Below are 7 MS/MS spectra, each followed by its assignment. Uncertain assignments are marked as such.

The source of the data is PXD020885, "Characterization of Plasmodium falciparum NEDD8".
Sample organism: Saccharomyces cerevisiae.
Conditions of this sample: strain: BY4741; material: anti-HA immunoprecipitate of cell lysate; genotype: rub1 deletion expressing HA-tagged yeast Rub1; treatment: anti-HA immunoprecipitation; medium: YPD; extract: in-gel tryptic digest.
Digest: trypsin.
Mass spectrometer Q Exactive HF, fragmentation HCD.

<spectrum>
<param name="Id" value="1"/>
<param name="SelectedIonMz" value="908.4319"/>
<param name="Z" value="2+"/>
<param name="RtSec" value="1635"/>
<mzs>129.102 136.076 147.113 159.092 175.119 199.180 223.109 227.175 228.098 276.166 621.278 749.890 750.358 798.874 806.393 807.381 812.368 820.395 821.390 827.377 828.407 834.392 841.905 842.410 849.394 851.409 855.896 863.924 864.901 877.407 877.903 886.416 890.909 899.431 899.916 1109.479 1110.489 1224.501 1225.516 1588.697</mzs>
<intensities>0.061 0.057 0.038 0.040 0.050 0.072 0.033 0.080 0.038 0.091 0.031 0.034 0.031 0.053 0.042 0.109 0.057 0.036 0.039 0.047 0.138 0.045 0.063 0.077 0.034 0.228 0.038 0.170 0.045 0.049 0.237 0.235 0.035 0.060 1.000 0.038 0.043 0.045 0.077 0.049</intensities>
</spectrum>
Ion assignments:
175.119	y1
276.166	y2
621.278	y5
821.390	y7
1109.479	y9
1224.501	y10
227.175	b2
199.180	a2
136.076	immonium Y
1110.489	y9 isotope
Putative IDs: {"ILSYLDC[Carbamidomethyl]QSLC[Carbamidomethyl]NATR with an M+2 precursor": "good"}
Calculated monoisotopic mass: 1812.8499 Da

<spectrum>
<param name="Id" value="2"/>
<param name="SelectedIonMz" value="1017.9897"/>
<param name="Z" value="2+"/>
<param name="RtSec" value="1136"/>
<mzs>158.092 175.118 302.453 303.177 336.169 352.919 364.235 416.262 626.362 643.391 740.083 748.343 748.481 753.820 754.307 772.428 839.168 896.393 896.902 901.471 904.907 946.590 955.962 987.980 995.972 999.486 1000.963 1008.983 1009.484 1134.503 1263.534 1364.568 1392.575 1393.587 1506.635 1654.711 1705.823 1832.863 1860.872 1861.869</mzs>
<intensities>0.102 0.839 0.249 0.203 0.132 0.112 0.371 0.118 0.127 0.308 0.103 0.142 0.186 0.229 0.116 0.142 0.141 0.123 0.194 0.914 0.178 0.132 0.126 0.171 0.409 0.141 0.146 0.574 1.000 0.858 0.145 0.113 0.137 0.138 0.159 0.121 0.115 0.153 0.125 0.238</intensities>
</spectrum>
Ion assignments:
175.118	y1
303.177	y2
416.262	y3
643.391	y5
772.428	y6
901.471	y7
904.907	y16++
364.235	b3
1134.503	b11
1263.534	b12
1392.575	b13
1506.635	b14
753.820	b14++
1860.872	b17
158.092	y1-NH3
626.362	y5-NH3
999.486	y8-NH3
748.343	y13-H2O++
1654.711	y15-NH3
896.393	y16-NH3++
1832.863	a17
1008.983	prec-H2O++
1009.484	prec-NH3++
896.902	y16-NH3++ isotope
1393.587	b13 isotope
1861.869	b17 isotope
Putative IDs: {"LIHGTSTSAEDEENIIQR + a sodium ion in place of a proton (+21.982 Da) (site open)": "good"}

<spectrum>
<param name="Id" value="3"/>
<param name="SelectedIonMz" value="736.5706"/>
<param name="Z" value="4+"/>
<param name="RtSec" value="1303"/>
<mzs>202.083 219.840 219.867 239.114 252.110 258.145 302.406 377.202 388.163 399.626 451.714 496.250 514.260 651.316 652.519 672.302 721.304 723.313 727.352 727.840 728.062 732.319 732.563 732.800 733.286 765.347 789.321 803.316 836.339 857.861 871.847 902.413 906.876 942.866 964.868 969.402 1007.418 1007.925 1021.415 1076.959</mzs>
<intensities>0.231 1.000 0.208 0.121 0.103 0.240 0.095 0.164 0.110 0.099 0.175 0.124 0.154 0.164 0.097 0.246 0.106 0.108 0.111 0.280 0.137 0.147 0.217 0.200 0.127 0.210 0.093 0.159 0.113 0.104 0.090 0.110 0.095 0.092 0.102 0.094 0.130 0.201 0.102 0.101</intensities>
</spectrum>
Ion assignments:
377.202	y3
514.260	y4
651.316	y5
765.347	y6
902.413	y7
451.714	y7++
202.083	b2
388.163	b3
871.847	b15++
964.868	b17++
1021.415	b18++
258.145	y2-H2O
496.250	y4-H2O
732.319	prec-NH3++++
732.563	prec-NH3++++ isotope
Putative IDs: {"SNWEAGNTFTC[Carbamidomethyl]SVLHEGLHNHHTEK with a potassium ion in place of a proton (+37.956 Da); the site is not settled": "tentative"}

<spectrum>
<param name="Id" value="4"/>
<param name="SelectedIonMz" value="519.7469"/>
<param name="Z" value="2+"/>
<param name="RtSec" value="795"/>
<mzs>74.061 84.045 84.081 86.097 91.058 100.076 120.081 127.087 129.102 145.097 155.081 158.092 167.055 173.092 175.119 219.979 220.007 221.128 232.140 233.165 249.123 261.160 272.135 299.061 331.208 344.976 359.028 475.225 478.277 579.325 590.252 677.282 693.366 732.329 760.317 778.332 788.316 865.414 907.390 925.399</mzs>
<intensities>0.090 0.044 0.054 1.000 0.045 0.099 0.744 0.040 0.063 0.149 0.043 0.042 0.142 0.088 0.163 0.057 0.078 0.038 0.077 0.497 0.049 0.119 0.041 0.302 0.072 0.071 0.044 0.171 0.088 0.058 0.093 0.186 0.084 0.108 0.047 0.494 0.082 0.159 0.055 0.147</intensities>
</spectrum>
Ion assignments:
175.119	y1
475.225	y4
590.252	y5
677.282	y6
778.332	y7
925.399	y8
261.160	b2
158.092	y1-NH3
272.135	y2-NH3
760.317	y7-H2O
907.390	y8-H2O
233.165	a2
221.128	internal-FT-CO
249.123	internal-FT
74.061	immonium T
86.097	immonium L/I
120.081	immonium F
Putative IDs: {"IFTSDS[Formyl]ANR": "good"}
Calculated monoisotopic mass: 1037.4778 Da

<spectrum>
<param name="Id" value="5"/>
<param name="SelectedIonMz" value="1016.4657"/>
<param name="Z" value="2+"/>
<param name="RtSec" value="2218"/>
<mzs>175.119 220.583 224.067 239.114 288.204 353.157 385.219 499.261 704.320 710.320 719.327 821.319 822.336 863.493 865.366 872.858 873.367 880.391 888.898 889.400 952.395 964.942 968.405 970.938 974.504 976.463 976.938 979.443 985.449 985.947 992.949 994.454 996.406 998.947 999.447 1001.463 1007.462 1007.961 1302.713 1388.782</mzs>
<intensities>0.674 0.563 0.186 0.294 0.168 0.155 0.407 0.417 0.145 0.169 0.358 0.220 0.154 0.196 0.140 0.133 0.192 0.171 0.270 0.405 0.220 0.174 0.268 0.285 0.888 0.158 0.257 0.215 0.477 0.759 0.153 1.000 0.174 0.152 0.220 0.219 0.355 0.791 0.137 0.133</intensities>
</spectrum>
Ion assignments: -
Putative IDs: unidentified

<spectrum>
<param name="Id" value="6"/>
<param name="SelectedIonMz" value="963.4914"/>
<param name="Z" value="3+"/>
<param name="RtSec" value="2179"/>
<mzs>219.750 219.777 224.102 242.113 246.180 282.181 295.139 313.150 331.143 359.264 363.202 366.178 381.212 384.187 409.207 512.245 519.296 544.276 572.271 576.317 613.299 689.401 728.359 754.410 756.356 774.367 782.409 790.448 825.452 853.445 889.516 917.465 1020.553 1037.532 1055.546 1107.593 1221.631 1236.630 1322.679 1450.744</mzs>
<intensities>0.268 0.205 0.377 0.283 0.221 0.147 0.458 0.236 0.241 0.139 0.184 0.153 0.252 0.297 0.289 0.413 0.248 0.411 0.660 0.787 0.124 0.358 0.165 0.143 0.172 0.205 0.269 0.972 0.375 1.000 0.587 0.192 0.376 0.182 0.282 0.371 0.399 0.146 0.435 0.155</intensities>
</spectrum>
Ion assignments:
246.180	y2
359.264	y3
519.296	y4
576.317	y5
689.401	y6
790.448	y7
889.516	y8
1020.553	y9
1107.593	y10
1221.631	y11
1322.679	y12
1450.744	y13
917.465	y18++
774.367	b7
1055.546	b10
756.356	b7-H2O
1037.532	b10-H2O
224.102	internal-PGS-H2O
242.113	internal-PGS
282.181	internal-PLA
313.150	internal-APGS
331.143	internal-LGC[Carbamidomethyl]
384.187	internal-PGSAA
409.207	internal-PPS[Formyl]V
512.245	internal-PGSAAQ
572.271	internal-PPS[Formyl]VY
Putative IDs: {"TTPPS[Formyl]VYPLAPGSAAQTNSMVTLGC[Carbamidomethyl]LVK": "speculative", "[Formyl]-TTPPSVYPLAPGSAAQTNSMVTLGC[Carbamidomethyl]LVK": "speculative", "T[Formyl]TPPSVYPLAPGSAAQTNSMVTLGC[Carbamidomethyl]LVK": "speculative", "TT[Formyl]PPSVYPLAPGSAAQTNSMVTLGC[Carbamidomethyl]LVK": "speculative"}

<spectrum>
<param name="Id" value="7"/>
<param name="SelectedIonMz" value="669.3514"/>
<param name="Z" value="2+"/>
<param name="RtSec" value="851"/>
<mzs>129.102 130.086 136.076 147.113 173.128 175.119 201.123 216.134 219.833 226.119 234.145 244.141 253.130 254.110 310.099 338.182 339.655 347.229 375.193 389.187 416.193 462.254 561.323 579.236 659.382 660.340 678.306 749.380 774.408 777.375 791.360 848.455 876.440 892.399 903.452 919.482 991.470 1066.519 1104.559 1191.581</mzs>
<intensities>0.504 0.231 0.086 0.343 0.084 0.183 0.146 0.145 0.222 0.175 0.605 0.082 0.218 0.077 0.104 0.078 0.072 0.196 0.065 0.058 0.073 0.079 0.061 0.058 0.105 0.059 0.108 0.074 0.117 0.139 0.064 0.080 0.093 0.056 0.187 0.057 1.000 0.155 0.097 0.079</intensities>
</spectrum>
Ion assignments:
147.113	y1
234.145	y2
347.229	y3
892.399	b7
991.470	b8
1104.559	b9
1191.581	b10
129.102	y1-H2O
130.086	y1-NH3
216.134	y2-H2O
660.340	prec-H2O++
173.128	internal-LS-CO
201.123	internal-LS
Putative IDs: {"[Carbamidomethyl]-LTM[Oxidation]AC[Carbamidomethyl]NKVLSK": "fair"}